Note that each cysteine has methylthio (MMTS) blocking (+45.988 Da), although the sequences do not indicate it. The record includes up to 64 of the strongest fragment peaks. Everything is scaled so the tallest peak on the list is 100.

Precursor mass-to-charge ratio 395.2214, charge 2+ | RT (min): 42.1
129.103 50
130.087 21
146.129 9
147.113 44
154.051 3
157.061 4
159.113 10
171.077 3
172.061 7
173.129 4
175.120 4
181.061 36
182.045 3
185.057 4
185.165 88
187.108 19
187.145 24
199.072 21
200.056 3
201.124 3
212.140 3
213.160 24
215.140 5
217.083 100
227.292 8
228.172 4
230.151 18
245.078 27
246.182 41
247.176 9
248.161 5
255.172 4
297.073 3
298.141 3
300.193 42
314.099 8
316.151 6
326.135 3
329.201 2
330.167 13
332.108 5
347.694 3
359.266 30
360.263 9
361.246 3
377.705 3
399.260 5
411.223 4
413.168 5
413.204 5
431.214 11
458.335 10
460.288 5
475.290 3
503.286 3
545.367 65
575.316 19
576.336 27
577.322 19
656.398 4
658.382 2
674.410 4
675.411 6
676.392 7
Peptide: DESVLVK
P(correct): 0.98
Modified residues: none
Theoretical neutral mass: 788.4280 Da
Matched intensity: 50%
Bonds covered: 6 of 6
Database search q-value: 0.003
Precursor neutral mass: 788.428 Da
Stretches of unproven order: none
Assigned peaks:
129.103 50 y1-H2O
130.087 21 y1-NH3
146.129 9 ?
147.113 44 y1
154.051 3 ?
157.061 4 ?
159.113 10 ?
171.077 3 ?
172.061 7 ?
173.129 4 ?
175.120 4 ?
181.061 36 ?
182.045 3 ?
185.057 4 ?
185.165 88 ?
187.108 19 ?
187.145 24 ?
199.072 21 ?
200.056 3 ?
201.124 3 ?
212.140 3 ?
213.160 24 ?
215.140 5 ?
217.083 100 a2
227.292 8 ?
228.172 4 y2-H2O
230.151 18 ?
245.078 27 b2
246.182 41 y2
247.176 9 ?
248.161 5 ?
255.172 4 ?
297.073 3 ?
298.141 3 internal ESV-H2O
300.193 42 internal SVL
314.099 8 b3-H2O
316.151 6 internal ESV
326.135 3 ?
329.201 2 ?
330.167 13 ?
332.108 5 b3
347.694 3 ?
359.266 30 y3
360.263 9 ?
361.246 3 ?
377.705 3 ?
399.260 5 internal SVLV
411.223 4 ?
413.168 5 b4-H2O
413.204 5 ?
431.214 11 ?
458.335 10 y4
460.288 5 ?
475.290 3 ?
503.286 3 ?
545.367 65 y5
575.316 19 ?
576.336 27 ?
577.322 19 ?
656.398 4 y6-H2O
658.382 2 ?
674.410 4 y6
675.411 6 ?
676.392 7 ?

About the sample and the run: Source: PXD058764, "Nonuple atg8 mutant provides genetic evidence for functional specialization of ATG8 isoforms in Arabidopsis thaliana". Taxonomy: Arabidopsis thaliana. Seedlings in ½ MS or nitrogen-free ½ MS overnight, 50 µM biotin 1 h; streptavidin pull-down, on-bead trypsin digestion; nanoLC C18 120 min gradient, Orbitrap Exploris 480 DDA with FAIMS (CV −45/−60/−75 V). Sample conditions: strain: Col-0; material: seedlings, 7-day-old; extract: streptavidin pull-down of biotinylated proteins, on-bead trypsin digest. Peptides were generated by digestion with trypsin. Spectra were acquired by HCD fragmentation; the instrument was Orbitrap Exploris 480.